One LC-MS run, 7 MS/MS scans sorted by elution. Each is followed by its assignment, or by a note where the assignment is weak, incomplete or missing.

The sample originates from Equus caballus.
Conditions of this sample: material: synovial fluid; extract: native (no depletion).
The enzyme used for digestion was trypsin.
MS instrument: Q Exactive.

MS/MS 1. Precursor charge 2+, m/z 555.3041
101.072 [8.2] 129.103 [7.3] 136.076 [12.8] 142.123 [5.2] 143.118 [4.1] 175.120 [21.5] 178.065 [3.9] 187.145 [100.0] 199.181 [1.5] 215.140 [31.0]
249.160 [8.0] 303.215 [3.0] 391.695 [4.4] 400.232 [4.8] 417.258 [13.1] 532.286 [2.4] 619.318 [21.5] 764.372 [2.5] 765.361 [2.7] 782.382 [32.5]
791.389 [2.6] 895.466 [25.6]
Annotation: 175.120 [y1]; 303.215 [y2]; 417.258 [y3]; 532.286 [y4]; 619.318 [y5]; 782.382 [y6]; 391.695 [y6 2+]; 895.466 [y7]; 215.140 [b2]; 400.232 [y3-NH3]; 764.372 [y6-H2O]; 765.361 [y6-NH3]; 187.145 [a2]; 136.076 [imm Y]
Peptide: TLIYSN[Deamidated]NKR
Confidence: high, 99%
Molecular formula: C48H80N14O16
Protein's organism: Equus caballus

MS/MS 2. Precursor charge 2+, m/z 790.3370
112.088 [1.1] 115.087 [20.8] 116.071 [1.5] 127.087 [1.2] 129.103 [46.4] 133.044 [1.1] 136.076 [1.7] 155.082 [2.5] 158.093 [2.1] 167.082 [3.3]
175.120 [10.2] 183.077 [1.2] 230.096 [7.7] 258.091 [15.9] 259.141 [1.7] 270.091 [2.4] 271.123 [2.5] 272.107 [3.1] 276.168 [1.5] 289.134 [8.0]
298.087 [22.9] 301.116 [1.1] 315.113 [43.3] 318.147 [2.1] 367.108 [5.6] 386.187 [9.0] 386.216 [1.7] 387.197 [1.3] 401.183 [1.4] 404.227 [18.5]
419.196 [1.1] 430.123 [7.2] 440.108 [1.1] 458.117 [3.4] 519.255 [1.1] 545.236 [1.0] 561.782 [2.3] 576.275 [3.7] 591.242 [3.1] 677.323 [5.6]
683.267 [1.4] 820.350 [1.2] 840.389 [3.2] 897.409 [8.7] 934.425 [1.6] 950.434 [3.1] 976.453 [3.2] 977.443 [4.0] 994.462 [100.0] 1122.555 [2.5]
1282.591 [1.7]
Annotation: 175.120 [y1]; 276.168 [y2]; 404.227 [y3]; 519.255 [y4]; 576.275 [y5]; 677.323 [y6]; 840.389 [y7]; 897.409 [y8]; 994.462 [y9]; 1122.555 [y10]; 561.782 [y10 2+]; 1282.591 [y11]; 298.087 [b3]; 458.117 [b4]; 683.267 [b6]; 158.093 [y1-NH3]; 259.141 [y2-NH3]; 386.216 [y3-H2O]; 387.197 [y3-NH3]; 976.453 [y9-H2O]; 977.443 [y9-NH3]; 440.108 [b4-H2O]; 270.091 [a3]; 430.123 [a4]; 127.087 [int(GP-CO)]; 155.082 [int(GP)]; 230.096 [int(PC[Carbamidomethyl]-CO)]; 258.091 [int(PC[Carbamidomethyl])]; 289.134 [int(C[Carbamidomethyl]K)]; 301.116 [int(GDQ)]; 315.113 [int(GPC[Carbamidomethyl])]; 318.147 [int(PGY)]; 386.187 [int(PC[Carbamidomethyl]K)]; 419.196 [int(PGYT)]; 591.242 [int(PGYTGD)]; 112.088 [imm R-NH3]; 133.044 [imm C(cam)]; 136.076 [imm Y]
Peptide: C[Pyro-carbamidomethyl]GPC[Carbamidomethyl]KPGYTGDQTR
Confidence: medium, 70%

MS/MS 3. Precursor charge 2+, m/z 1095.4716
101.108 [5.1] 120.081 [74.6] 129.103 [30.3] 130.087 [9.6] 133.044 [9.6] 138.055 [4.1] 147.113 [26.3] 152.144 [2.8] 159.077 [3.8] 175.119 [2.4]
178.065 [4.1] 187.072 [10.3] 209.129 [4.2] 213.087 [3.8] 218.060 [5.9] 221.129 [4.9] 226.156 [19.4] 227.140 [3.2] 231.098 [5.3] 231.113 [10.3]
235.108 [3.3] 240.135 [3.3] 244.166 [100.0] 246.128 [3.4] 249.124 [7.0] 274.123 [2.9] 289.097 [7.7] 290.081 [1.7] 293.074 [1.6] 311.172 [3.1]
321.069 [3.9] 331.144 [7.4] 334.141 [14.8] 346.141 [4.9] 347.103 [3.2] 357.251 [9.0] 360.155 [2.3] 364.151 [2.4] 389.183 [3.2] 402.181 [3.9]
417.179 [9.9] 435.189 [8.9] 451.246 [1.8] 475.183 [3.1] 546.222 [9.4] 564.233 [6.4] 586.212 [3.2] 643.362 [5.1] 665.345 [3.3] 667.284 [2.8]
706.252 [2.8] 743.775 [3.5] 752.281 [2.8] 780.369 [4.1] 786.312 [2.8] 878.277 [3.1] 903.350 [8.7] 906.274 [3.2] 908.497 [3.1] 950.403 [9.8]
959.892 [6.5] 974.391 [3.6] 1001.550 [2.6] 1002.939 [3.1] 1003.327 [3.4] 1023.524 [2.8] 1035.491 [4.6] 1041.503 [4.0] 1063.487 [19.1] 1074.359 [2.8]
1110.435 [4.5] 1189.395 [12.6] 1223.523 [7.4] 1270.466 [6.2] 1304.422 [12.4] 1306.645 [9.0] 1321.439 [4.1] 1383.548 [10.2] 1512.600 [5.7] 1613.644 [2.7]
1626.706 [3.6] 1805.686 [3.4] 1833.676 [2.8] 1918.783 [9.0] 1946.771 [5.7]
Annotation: 147.113 [y1]; 244.166 [y2]; 357.251 [y3]; 1001.550 [y9]; 187.072 [b2]; 334.141 [b3]; 435.189 [b4]; 586.212 [b5]; 906.274 [b7]; 1003.327 [b8]; 1074.359 [b9]; 1189.395 [b10]; 1304.422 [b11]; 752.281 [b13 2+]; 1833.676 [b16]; 1946.771 [b17]; 129.103 [y1-H2O]; 130.087 [y1-NH3]; 226.156 [y2-H2O]; 227.140 [y2-NH3]; 417.179 [b4-H2O]; 743.775 [b13-NH3 2+]; 159.077 [a2]; 878.277 [a7]; 1805.686 [a16]; 1918.783 [a17]; 218.060 [int(GC[Carbamidomethyl])]; 221.129 [int(FT-CO)]; 231.113 [int(FT-H2O)]; 246.128 [int(C[Carbamidomethyl]L-CO)]; 249.124 [int(FT)]; 274.123 [int(C[Carbamidomethyl]L)]; 289.097 [int(AGC[Carbamidomethyl])]; 293.074 [int(C[Carbamidomethyl]C[Carbamidomethyl]-CO)]; 321.069 [int(C[Carbamidomethyl]C[Carbamidomethyl])]; 331.144 [int(GC[Carbamidomethyl]L)]; 346.141 [int(DFT-H2O)]; 364.151 [int(DFT)]; 402.181 [int(AGC[Carbamidomethyl]L)]; 101.108 [imm K]; 120.081 [imm F]; 133.044 [imm C(cam)]
Peptide: ADFTEC[Carbamidomethyl]C[Carbamidomethyl]PADDKAGC[Carbamidomethyl]LIPK with a sodium ion in place of a proton (+21.982 Da); the site is not settled
Confidence: fairly high, 90%
Protein's organism: Equus caballus

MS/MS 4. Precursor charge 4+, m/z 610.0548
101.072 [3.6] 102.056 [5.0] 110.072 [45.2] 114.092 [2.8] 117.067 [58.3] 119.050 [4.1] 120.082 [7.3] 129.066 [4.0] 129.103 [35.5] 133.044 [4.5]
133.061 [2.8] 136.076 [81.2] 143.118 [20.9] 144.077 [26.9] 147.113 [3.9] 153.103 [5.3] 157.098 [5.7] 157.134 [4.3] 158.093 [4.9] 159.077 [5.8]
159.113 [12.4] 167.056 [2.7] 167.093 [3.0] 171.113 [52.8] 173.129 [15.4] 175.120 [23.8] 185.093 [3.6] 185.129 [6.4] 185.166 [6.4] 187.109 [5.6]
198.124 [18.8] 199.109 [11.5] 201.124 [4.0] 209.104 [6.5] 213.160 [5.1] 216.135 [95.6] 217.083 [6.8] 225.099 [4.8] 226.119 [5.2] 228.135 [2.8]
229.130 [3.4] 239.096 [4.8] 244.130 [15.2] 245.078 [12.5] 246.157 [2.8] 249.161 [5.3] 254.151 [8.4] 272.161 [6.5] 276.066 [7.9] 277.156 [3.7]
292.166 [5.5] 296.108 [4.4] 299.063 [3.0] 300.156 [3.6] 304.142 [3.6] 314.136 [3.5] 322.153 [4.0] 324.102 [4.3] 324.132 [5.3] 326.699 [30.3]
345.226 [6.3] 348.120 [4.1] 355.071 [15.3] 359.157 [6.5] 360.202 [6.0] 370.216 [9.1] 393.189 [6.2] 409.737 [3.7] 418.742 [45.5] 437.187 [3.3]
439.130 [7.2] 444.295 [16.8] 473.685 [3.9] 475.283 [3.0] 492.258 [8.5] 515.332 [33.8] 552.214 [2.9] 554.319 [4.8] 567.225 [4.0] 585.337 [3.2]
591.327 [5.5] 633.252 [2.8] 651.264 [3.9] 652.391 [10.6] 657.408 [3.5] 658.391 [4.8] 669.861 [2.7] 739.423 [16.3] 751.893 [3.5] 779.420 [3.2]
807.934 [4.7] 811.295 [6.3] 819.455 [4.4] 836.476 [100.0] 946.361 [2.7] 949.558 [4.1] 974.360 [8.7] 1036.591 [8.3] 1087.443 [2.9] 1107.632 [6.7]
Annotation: 175.120 [y1]; 246.157 [y2]; 345.226 [y3]; 444.295 [y4]; 515.332 [y5]; 652.391 [y6]; 326.699 [y6 2+]; 739.423 [y7]; 370.216 [y7 2+]; 836.476 [y8]; 418.742 [y8 2+]; 949.558 [y9]; 475.283 [y9 2+]; 1036.591 [y10]; 1107.632 [y11]; 554.319 [y11 2+]; 244.130 [b2]; 359.157 [b3]; 651.264 [b5]; 158.093 [y1-NH3]; 229.130 [y2-NH3]; 819.455 [y8-NH3]; 409.737 [y8-H2O 2+]; 226.119 [b2-H2O]; 633.252 [b5-H2O]; 117.067 [a1]; 216.135 [a2]; 143.118 [int(AV-CO)]; 157.098 [int(PS-CO)]; 157.134 [int(LA-CO)]; 159.077 [int(AS)]; 171.113 [int(AV)]; 173.129 [int(SI-CO)]; 185.093 [int(PS)]; 185.129 [int(LA)]; 201.124 [int(SI)]; 209.104 [int(HA)]; 217.083 [int(DE-CO)]; 225.099 [int(SH)]; 245.078 [int(DE)]; 249.161 [int(YL-CO)]; 254.151 [int(LAS-H2O)]; 272.161 [int(LAS)]; 276.066 [int(DC[Carbamidomethyl])]; 277.156 [int(YL)]; 292.166 [int(YK)]; 296.108 [int(C[Carbamidomethyl]Y-CO)]; 304.142 [int(PSH-H2O)]; 322.153 [int(PSH)]; 324.102 [int(C[Carbamidomethyl]Y)]; 393.189 [int(PSHA)]; 437.187 [int(C[Carbamidomethyl]YL)]; 439.130 [int(DC[Carbamidomethyl]Y)]; 492.258 [int(PSHAV)]; 552.214 [int(DC[Carbamidomethyl]YL)]; 567.225 [int(YKDC[Carbamidomethyl])]; 591.327 [int(PSHAVV)]; 102.056 [imm E]; 110.072 [imm H]; 133.044 [imm C(cam)]; 136.076 [imm Y]
Peptide: [Carbamidomethyl]-SVDEYKDC[Carbamidomethyl]YLASIPSHAVVAR
Confidence: medium, 70%

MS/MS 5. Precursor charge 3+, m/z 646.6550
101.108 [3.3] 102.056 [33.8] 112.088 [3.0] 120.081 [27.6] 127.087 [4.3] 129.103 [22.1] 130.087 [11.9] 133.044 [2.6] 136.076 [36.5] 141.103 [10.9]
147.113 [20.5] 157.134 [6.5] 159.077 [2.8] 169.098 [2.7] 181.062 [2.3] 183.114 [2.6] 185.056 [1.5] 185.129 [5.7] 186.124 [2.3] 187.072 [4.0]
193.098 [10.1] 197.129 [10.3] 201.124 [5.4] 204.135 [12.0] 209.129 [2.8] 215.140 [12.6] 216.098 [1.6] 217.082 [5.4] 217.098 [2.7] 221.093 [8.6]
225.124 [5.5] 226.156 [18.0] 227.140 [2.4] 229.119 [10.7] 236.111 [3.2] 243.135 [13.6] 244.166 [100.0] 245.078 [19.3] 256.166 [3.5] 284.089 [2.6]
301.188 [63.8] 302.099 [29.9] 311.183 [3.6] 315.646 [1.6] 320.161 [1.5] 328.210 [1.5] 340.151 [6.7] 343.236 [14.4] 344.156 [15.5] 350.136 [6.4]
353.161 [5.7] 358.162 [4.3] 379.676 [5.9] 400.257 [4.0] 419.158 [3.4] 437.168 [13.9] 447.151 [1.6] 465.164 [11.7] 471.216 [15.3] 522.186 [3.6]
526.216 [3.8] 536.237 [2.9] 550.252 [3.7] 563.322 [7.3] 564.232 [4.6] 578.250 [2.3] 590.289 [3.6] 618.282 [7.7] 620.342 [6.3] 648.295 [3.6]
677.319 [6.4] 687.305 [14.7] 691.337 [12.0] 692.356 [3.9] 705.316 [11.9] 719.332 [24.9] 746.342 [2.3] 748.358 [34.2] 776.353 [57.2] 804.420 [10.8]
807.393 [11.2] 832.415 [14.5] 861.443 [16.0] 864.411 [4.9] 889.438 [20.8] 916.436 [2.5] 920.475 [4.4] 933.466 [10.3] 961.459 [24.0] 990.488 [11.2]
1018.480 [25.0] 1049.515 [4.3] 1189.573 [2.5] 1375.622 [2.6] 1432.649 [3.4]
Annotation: 147.113 [y1]; 244.166 [y2]; 343.236 [y3]; 563.322 [y5]; 692.356 [y6]; 807.393 [y7]; 920.475 [y8]; 1049.515 [y9]; 311.183 [b2]; 471.216 [b3]; 236.111 [b3 2+]; 618.282 [b4]; 705.316 [b5]; 353.161 [b5 2+]; 776.353 [b6]; 889.438 [b7]; 1018.480 [b8]; 1432.649 [b12]; 129.103 [y1-H2O]; 130.087 [y1-NH3]; 226.156 [y2-H2O]; 227.140 [y2-NH3]; 687.305 [b5-H2O]; 344.156 [b5-H2O 2+]; 379.676 [b6-H2O 2+]; 590.289 [a4]; 677.319 [a5]; 748.358 [a6]; 861.443 [a7]; 990.488 [a8]; 157.134 [int(AL-CO)]; 159.077 [int(SA)]; 185.129 [int(AL)]; 187.072 [int(EG)]; 193.098 [int(GY-CO)]; 197.129 [int(VP)]; 201.124 [int(LD-CO)]; 215.140 [int(LE-CO)]; 217.082 [int(DE-CO)]; 221.093 [int(GY)]; 225.124 [int(LE-H2O)]; 229.119 [int(LD)]; 243.135 [int(LE)]; 245.078 [int(DE)]; 284.089 [int(DEG-H2O)]; 302.099 [int(DEG)]; 320.161 [int(GYV)]; 340.151 [int(ELD-H2O)]; 350.136 [int(EGY)]; 358.162 [int(ELD)]; 465.164 [int(DEGY)]; 101.108 [imm K]; 102.056 [imm E]; 112.088 [imm R-NH3]; 120.081 [imm F]; 133.044 [imm C(cam)]; 136.076 [imm Y]
Peptide: [Carbamidomethyl]-RPC[Carbamidomethyl]FSALELDEGYVPK
Confidence: medium, 75%

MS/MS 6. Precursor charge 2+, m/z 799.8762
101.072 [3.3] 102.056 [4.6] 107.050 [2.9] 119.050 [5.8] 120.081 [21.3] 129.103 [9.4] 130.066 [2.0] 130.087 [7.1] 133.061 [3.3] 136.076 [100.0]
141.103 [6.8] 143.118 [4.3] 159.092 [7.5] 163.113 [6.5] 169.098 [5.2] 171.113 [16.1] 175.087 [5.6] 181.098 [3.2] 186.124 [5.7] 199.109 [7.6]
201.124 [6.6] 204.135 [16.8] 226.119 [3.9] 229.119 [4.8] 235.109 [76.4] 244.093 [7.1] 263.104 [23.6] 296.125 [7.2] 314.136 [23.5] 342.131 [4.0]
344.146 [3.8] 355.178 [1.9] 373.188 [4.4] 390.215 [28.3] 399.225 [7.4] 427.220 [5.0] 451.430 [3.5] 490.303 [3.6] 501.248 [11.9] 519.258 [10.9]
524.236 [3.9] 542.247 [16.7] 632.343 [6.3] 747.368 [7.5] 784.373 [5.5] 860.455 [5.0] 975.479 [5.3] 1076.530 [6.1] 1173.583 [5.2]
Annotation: no assignments
Peptide: no confident match

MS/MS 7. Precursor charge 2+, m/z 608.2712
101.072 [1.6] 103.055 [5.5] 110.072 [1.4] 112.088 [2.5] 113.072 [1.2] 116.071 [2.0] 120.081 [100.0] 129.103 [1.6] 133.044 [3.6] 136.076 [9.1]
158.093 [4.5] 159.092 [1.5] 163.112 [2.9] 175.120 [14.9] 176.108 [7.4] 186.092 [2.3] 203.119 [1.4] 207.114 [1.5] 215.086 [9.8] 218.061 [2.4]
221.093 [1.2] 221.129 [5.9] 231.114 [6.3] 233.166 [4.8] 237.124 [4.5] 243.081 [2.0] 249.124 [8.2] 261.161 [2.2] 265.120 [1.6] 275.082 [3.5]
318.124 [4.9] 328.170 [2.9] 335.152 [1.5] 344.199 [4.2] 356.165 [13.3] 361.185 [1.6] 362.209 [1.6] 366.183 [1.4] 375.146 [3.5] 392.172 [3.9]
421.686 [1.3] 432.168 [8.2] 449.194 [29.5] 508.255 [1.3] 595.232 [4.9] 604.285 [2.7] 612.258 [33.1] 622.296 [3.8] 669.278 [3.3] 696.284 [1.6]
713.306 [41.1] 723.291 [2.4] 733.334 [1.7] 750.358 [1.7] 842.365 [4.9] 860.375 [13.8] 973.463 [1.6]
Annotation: 175.120 [y1]; 335.152 [y2]; 392.172 [y3]; 449.194 [y4]; 612.258 [y5]; 713.306 [y6]; 860.375 [y7]; 973.463 [y8]; 243.081 [b2]; 356.165 [b3]; 604.285 [b5]; 158.093 [y1-NH3]; 318.124 [y2-NH3]; 375.146 [y3-NH3]; 432.168 [y4-NH3]; 595.232 [y5-NH3]; 696.284 [y6-NH3]; 842.365 [y7-H2O]; 421.686 [y7-H2O 2+]; 215.086 [a2]; 328.170 [a3]; 218.061 [int(GC[Carbamidomethyl])]; 221.093 [int(YG)]; 221.129 [int(FT-CO)]; 231.114 [int(FT-H2O)]; 233.166 [int(LF-CO)]; 237.124 [int(TY-CO)]; 249.124 [int(FT)]; 261.161 [int(LF)]; 265.120 [int(TY)]; 275.082 [int(GGC[Carbamidomethyl])]; 344.199 [int(LFT-H2O)]; 362.209 [int(LFT)]; 112.088 [imm R-NH3]; 120.081 [imm F]; 133.044 [imm C(cam)]; 136.076 [imm Y]
Peptide: C[Pyro-carbamidomethyl]VLFTYGGC[Carbamidomethyl]R
Confidence: medium, 75%